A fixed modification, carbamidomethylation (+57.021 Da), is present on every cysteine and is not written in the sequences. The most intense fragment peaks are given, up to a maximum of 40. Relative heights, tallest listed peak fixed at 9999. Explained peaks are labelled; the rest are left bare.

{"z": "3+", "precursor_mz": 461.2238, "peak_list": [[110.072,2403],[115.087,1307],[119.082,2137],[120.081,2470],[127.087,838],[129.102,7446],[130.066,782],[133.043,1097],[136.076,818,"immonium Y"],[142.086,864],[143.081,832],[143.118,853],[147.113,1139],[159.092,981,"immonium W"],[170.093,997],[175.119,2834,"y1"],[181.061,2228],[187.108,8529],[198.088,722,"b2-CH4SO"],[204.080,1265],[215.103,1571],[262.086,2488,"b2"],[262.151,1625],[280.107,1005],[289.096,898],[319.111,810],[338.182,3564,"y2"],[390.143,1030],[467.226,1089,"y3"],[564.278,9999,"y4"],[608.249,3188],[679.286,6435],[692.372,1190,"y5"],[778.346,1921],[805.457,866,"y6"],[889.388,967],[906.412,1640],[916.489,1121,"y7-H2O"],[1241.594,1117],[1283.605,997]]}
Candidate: NM[Oxidation]WELKPEYR (99%)
PTMs: oxidation on M2
Formula: C62H92N16O18S
Precursor error: -0.0 ppm
Matched intensity: 31%
Bond coverage: 7 of 9
Measured neutral mass: 1380.650 Da
Order not shown by the fragments: N1-M2, W3-E4

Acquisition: Species in the dataset: Spodoptera frugiperda and Trichoplusia ni. Recorded for this sample: strain: Sf21; material: cells; extract: tryptic peptides, high pH reversed-phase prefractionated; method: MaxQuant Andromeda peak list, HCD FTMS. The proteins had been digested by trypsin. Multiply charged fragments may be listed at their singly charged m/z, since the data were charge-deconvoluted.